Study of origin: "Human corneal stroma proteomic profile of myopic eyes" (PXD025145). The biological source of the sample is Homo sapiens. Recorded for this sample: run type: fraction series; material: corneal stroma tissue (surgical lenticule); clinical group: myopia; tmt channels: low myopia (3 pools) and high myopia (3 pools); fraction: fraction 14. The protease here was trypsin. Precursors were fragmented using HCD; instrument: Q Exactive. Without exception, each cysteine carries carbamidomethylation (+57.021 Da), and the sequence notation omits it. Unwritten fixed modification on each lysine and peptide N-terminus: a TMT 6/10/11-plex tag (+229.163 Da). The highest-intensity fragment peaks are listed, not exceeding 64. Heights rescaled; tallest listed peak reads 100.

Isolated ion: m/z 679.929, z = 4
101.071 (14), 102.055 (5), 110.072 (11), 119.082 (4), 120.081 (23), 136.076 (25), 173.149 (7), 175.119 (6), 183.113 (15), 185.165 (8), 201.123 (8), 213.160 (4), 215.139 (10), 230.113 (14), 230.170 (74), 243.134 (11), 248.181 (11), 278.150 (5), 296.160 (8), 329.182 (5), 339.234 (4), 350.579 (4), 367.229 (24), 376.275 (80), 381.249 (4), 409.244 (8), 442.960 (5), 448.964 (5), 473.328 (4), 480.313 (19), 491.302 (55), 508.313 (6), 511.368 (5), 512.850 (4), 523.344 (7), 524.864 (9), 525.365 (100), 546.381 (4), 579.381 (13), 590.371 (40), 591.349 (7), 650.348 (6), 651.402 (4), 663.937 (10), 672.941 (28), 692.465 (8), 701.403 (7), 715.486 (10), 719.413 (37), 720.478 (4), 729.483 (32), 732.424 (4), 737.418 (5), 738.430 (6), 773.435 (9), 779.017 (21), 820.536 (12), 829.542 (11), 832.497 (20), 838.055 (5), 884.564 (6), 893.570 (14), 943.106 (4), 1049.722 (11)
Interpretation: HIVLKPPTIVTQVIEVN[Deamidated]K - almost certain, 99%
Formula: C118[13C]12H221N26[15N]3O32; Calculated mass: 2715.6871 Da; Share of listed intensity explained: 82%; Bond coverage: 15 of 17; From protein: Collagen alpha-3(VI) chain (COL6A3, P12111); Protein positions: 426-443; Organism: Homo sapiens; Observed mass: 2715.687 Da; Residues the ladder does not order: P6-T8
Peaks accounted for:
y1 +K	376.28
y2 +N[Deamidated]	491.30
y3 +V	590.37
y4 +E	719.41
y5 +I	832.50
b1 +H	367.23
b2 +I	480.31
b3 +V	579.38
b4 +L	692.47
b5 +K	1049.72
b5(2+)	525.37
b5(3+)	350.58
b8(2+) +PPT	672.94
b8(3+)	448.96
b9(2+) +I	729.48
b10(2+) +V	779.02
b11(2+) +T	829.54
b12(2+) +Q	893.57
b13(2+) +V	943.11
y4-H2O	701.40
b8-H2O(2+)	663.94
b9-H2O(2+)	720.48
b11-H2O(2+)	820.54
b12-H2O(2+)	884.56
a1	339.23
internal VT-H2O	183.11
internal IV-CO	185.17
internal VT	201.12
internal IV	213.16
internal TI	215.14
internal TQ	230.11
internal IE	243.13
internal PPT-H2O	278.15
internal PPT	296.16
internal VTQ	329.18
internal PPTI	409.24
internal PPTIV	508.31
immonium Q	101.07
immonium E	102.06
immonium H	110.07
tag ion	230.17